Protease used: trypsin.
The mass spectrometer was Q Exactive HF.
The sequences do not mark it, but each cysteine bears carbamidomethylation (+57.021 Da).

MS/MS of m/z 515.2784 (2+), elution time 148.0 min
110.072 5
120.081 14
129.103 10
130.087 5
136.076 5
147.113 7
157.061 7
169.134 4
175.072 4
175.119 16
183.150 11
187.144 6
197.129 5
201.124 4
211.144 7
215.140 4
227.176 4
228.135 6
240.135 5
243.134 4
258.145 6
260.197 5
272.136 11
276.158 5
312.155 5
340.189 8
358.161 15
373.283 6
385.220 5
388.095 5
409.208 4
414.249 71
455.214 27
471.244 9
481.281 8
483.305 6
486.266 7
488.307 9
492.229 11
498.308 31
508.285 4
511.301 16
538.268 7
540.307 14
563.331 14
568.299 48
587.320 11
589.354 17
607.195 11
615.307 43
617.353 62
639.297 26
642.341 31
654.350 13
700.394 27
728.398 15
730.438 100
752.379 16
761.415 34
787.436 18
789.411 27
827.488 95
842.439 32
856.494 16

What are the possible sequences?
1. SDPLEDLIK - 0.99

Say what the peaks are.
730.44 [y6], 827.49 [y7], 414.25 [y7^2], 617.35 [y5], 568.30 [int. PLEDL], 455.21 [int. DPLE], 358.16 [int. LED], 129.10 [y1-18], 471.24 [int. LEDL], 488.31 [y4], 340.19 [int. PLE], 147.11 [y1], 373.28 [y3], 130.09 [y1-17], 260.20 [y2], 175.07 [a2]

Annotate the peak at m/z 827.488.
The ion y7 accounts for m/z 827.488: the last 7 residues (PLEDLIK), charge 1+.

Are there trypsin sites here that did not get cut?
The peptide contains none.